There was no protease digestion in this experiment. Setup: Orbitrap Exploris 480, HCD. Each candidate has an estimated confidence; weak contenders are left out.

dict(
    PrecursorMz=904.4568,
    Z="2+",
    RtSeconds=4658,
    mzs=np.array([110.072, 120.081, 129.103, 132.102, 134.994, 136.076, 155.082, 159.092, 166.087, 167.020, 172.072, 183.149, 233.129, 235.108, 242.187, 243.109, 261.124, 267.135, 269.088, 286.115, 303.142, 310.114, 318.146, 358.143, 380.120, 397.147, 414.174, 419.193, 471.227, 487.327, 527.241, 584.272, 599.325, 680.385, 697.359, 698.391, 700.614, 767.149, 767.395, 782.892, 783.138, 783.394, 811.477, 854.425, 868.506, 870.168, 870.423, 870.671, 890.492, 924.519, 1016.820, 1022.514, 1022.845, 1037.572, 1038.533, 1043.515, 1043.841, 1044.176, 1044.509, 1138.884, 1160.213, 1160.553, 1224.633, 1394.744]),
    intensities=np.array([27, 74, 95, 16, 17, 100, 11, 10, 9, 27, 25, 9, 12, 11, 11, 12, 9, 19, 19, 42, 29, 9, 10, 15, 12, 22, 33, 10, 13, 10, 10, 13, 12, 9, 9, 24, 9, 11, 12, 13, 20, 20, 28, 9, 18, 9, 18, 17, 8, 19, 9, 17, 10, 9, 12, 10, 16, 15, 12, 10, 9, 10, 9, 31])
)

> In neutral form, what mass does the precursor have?
It is 1806.899 Da, since (m/z − 1.00728) × 2 gives that value.

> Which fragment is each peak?
mz,ion
120.081,immonium F
136.076,immonium Y
166.087,y1
172.072,b2
267.135,y2
269.088,b3-NH3
286.115,b3
318.146,int(GPY)
358.143,int(PME)
397.147,b4-NH3
414.174,b4
419.193,int(GPYT)
471.227,int(PMEI)
584.272,y5
599.325,int(PMEIK)
697.359,y6
698.391,int(PMEIKV)
924.519,y8
1224.633,b11
1394.744,y12

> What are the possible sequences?
NGNQPMEIKVLGPYTF (firm, 99%)

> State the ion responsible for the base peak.
That's immonium Y at m/z 136.076, in other words the immonium ion of tyrosine.